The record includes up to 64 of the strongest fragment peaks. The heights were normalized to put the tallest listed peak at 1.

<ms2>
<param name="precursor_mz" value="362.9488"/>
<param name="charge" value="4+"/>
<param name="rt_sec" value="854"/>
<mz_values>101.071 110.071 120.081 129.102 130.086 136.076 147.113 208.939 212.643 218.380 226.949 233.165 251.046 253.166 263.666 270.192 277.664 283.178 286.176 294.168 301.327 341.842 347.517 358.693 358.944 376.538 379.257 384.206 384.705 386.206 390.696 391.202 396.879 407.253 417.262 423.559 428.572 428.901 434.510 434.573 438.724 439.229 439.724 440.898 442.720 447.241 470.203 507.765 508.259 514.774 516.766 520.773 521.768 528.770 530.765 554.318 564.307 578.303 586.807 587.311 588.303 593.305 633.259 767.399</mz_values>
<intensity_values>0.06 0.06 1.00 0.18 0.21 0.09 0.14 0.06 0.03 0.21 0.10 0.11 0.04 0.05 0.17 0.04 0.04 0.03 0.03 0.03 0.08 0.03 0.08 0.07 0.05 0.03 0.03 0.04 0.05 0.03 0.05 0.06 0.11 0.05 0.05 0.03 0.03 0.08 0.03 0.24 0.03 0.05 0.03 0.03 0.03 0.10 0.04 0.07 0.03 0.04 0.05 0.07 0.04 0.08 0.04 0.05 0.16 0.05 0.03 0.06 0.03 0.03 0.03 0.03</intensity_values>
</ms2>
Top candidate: FIRHQSDRYVK
Chance of being right: 0.99
Lower-ranked matches: nothing close
Modifications: none | Matched intensity: 61% | Bonds covered: 8 of 10
What each peak is: 147.113 = y1 | 283.178 = y4²⁺ | 767.399 = y6 | 384.206 = y6²⁺ | 516.766 = y8²⁺ | 396.879 = y9³⁺ | 434.573 = y10³⁺ | 417.262 = b3 | 554.318 = b4 | 277.664 = b4²⁺ | 442.720 = b7²⁺ | 520.773 = b8²⁺ | 347.517 = b8³⁺ | 129.102 = y1-H2O | 130.086 = y1-NH3 | 439.229 = y7-H2O²⁺ | 439.724 = y7-NH3²⁺ | 507.765 = y8-H2O²⁺ | 508.259 = y8-NH3²⁺ | 593.305 = b9-H2O²⁺ | 233.165 = a2 | 358.693 = precursor-NH3⁴⁺ | 270.192 = internal-IR | 294.168 = internal-RH | 407.253 = internal-IRH | 101.071 = Q immonium | 110.071 = H immonium | 120.081 = F immonium | 136.076 = Y immonium | 358.944 = precursor-NH3⁴⁺ 13C

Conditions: The specimen is from Mus musculus. The sample: strain: C57BL/10J; extract: SDS lysate, MED FASP LysC and trypsin digest. Protease used: trypsin. Instrument = Q Exactive HF; fragmentation = HCD.